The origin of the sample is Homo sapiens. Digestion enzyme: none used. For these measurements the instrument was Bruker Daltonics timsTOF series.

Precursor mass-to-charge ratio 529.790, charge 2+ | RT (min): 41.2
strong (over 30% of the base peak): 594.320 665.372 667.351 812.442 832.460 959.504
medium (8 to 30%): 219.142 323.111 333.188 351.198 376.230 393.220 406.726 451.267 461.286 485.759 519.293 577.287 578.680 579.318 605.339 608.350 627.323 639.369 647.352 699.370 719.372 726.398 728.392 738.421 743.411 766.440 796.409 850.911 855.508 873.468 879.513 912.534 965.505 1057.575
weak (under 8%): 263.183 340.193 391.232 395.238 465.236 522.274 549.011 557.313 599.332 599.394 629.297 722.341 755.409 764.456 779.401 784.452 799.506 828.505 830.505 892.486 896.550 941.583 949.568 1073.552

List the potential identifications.
VFFKGFKW
Reliability: 0.98

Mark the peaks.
{"a2": 219.14, "y2": 333.19, "y6++": 406.73, "internal-KGFK": 461.29, "b5": 579.32, "y5": 665.37, "b6": 726.40, "y6": 812.44, "y7": 959.50}

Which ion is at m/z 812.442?
m/z: 812.442 | Ion: y6 | Description: the last 6 residues (FKGFKW), charge 1+

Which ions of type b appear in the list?
b5 and b6.

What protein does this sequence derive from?
NADH dehydrogenase [ubiquinone] 1 beta subcomplex subunit 3 (NDUFB3, O43676), residues 66 to 73.